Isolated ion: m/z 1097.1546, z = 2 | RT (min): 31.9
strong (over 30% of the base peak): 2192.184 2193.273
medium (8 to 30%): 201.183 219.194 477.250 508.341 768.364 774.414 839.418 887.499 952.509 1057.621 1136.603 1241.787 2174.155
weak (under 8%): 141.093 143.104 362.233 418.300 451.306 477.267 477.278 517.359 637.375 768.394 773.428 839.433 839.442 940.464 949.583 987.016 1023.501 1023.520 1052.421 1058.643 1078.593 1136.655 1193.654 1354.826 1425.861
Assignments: [(362.233, "b1+"), (477.267, "b2+"), (508.341, "y2+"), (637.375, "y3+"), (768.394, "b4+"), (839.418, "b5+"), (952.509, "b6+"), (1057.621, "y7+"), (1136.603, "b8+"), (1193.654, "b9+"), (1354.826, "y10+"), (1425.861, "y11+")]
Suggested sequence: (itraq8)-GDQYAIALGLLHEGK(itraq8) [high]
PTMs: an iTRAQ 8-plex tag on the N-terminus and an iTRAQ 8-plex tag on K15 | Elemental formula: C85[13C]14H161N25[15N]2O28 | Calculated mass: 2192.2415 Da | Mass error: +24.2 ppm | Intensity explained: 23% | Cleavages seen: 9 of 14 | Protein: 3'(2'),5'-bisphosphate nucleotidase (Ahy_B03g062042, A0A444ZSZ3) | Location: 231-245 | Taxon: Arachis hypogaea | Measured neutral mass: 2192.295 Da

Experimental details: The biological source of the sample is Arachis hypogaea. Enzyme: trypsin. MS/MS acquired on TripleTOF 5600.